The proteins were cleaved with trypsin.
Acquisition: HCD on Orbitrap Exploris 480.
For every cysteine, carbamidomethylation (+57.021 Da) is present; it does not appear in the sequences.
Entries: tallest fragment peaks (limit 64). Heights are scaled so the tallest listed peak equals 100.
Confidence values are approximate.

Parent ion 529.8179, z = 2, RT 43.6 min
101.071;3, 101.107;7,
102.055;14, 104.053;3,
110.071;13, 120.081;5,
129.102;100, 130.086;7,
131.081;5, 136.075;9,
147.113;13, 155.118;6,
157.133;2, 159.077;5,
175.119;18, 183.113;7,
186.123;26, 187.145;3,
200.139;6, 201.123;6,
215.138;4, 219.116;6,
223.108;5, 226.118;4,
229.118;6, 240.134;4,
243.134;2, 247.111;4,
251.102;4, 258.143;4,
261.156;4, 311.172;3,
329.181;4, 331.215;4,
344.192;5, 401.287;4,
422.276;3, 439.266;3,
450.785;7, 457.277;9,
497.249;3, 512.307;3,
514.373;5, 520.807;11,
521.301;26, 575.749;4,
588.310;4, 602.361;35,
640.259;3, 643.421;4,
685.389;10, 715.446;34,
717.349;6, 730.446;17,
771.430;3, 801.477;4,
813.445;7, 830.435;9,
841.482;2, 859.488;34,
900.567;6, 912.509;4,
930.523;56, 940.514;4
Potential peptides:
1. KAESEILIR, 0.90
Modifications: none | Chemical formula: C46H83N13O15 | Precursor error: +7.6 ppm | Matched intensity: 35%
Peak labels: 175.119 [y1]; 401.287 [y3]; 514.373 [y4]; 643.421 [y5]; 730.446 [y6]; 859.488 [y7]; 930.523 [y8]; 200.139 [b2]; 329.181 [b3]; 771.430 [b7]; 841.482 [y7-H2O]; 912.509 [y8-H2O]; 183.113 [b2-NH3]; 311.172 [b3-H2O]; 101.107 [a1]; 520.807 [precursor-H2O 2+]; 521.301 [precursor-NH3 2+]; 102.055 [E immonium]